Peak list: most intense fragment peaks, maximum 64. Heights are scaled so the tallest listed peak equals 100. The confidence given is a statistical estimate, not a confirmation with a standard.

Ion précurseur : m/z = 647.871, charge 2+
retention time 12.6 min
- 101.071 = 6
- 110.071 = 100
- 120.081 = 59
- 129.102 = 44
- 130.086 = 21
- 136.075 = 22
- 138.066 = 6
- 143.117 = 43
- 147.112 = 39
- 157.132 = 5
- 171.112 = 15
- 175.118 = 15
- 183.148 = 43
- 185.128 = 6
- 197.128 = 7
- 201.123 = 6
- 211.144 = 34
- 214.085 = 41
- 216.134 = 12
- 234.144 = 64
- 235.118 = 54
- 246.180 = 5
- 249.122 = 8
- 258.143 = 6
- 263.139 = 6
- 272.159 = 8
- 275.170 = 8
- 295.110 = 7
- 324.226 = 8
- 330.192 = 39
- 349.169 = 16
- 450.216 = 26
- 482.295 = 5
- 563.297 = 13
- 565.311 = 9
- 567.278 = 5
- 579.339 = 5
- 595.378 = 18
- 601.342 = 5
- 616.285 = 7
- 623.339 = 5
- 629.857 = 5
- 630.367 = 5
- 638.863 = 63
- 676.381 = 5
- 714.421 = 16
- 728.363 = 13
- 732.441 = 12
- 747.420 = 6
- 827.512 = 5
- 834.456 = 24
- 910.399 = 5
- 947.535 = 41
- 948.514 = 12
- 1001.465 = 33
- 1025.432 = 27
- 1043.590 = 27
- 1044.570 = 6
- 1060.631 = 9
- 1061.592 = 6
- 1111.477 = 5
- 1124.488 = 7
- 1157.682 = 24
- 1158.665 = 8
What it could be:
  HPILSALITDSK - 99%
Mods: none; Chemical formula: C58H99N15O18; Bonds covered: 11 of 11; Protein match: NAP family protein (DDB_G0278269, Q54YF1); Residues: 164-175; Species: Dictyostelium discoideum
Annotation:
imm H: 110.071
y2: 234.144
p-H2O 2+: 638.863
b2: 235.118
y1-H2O: 129.102
internal PI-CO: 183.148
y9: 947.535
y1: 147.112
b3-H2O: 330.192
internal PI: 211.144
b10-H2O: 1043.590
y4: 450.216
y8: 834.456
y11: 1157.682
y1-NH3: 130.086
internal PILSAL: 595.378
b7-H2O: 714.421
y3: 349.169
y5: 563.297
y2-H2O: 216.134
b7: 732.441
y10: 1060.631
internal LSA: 272.159
internal PIL: 324.226
b10: 1061.592
internal LS: 201.123
internal AL: 185.128
y7: 747.420
y6: 676.381
b6-H2O: 601.342
b8-H2O: 827.512
y11 2+: 579.339
internal PILSA: 482.295
internal AL-CO: 157.132

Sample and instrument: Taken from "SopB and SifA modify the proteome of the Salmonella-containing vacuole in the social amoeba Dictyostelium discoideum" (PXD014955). The study covers Dictyostelium discoideum and Salmonella enterica subsp. enterica serovar Typhimurium str. 14028S. Sample conditions: fraction: gel slice 7. Peptides were produced with trypsin as the protease. Note that the data were acquired on Q Exactive with HCD fragmentation.